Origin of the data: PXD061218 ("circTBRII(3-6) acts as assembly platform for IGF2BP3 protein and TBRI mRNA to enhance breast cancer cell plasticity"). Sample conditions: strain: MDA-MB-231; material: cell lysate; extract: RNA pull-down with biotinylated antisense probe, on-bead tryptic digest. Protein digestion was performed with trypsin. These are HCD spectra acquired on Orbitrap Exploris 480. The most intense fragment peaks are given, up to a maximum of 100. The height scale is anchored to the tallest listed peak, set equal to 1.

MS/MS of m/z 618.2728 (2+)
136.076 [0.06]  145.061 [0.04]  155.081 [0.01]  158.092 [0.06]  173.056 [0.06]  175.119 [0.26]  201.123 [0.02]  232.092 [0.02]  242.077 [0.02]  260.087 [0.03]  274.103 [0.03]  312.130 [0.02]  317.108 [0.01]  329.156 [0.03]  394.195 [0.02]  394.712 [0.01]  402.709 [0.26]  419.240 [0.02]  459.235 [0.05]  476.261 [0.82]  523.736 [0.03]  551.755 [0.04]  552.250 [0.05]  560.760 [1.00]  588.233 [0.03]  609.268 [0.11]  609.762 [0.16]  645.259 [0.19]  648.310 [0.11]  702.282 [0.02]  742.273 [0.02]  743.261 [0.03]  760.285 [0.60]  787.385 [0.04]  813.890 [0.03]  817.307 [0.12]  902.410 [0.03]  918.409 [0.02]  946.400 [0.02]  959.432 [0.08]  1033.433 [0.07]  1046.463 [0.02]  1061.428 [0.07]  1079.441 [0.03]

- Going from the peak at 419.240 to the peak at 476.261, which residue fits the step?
  Between the peaks lies a gap of 57.021, matching glycine (G), for which the residue mass is 57.021.

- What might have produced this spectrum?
  DGSGDRGDGPFR (0.99)

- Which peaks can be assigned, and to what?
  560.760 y11++, 476.261 y4+, 760.285 b8+, 402.709 y7++, 175.119 y1+, 645.259 b7+, 609.762 p-NH3++, 817.307 b9+, 609.268 p-H2O++, 648.310 y6+, 959.432 y9-NH3+, 1033.433 a11+, 1061.428 b11+, 173.056 b2+, 158.092 y1-NH3+, 459.235 y4-NH3+, 552.250 y11-NH3++, 551.755 y11-H2O++, 145.061 a2+, 787.385 y7-NH3+, 523.736 y10-NH3++, 588.233 b6+, 902.410 y8-NH3+, 743.261 b8-NH3+, 260.087 b3+, 329.156 int(GDR), 419.240 y3+, 1046.463 y10-NH3+, 394.195 y7-NH3++, 742.273 b8-H2O+, 232.092 a3+, 242.077 b3-H2O+, 155.081 int(GP), 317.108 b4+

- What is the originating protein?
  X-ray repair cross-complementing protein 5 (XRCC5, P13010), residues 173 to 184.

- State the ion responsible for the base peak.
  Peak at m/z 560.760, assigned y11++: the last 11 residues (GSGDRGDGPFR), charge 2+.